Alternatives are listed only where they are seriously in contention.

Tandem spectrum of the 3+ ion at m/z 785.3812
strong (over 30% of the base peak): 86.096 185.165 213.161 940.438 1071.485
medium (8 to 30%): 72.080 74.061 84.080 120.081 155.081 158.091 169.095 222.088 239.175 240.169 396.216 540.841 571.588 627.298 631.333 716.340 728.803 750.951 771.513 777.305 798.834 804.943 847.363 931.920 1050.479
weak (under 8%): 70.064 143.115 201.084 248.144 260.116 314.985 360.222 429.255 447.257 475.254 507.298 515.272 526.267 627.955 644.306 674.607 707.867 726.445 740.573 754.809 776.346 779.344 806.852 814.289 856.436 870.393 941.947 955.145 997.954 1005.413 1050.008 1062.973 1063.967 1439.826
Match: no peptide assigned

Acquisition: Organism of origin: Haloferax mediterranei ATCC 33500. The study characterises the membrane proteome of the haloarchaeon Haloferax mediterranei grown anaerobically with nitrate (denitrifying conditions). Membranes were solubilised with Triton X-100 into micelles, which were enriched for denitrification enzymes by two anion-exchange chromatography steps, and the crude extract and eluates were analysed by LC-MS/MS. Experimental condition: strain: R-4 (ATCC 33500); material: membrane fraction (detergent micelles); genotype: wild type; treatment: anaerobic with 50 mM nitrate (denitrifying); time: 6 days anaerobic incubation; medium: 20% salt water with 0.5% yeast extract; extract: Triton X-100 solubilised membrane proteins; method: reversed-phase peptide LC, positive ESI QTOF, Auto MS/MS. Digestion of the proteins employed trypsin. Spectra were acquired by CID fragmentation.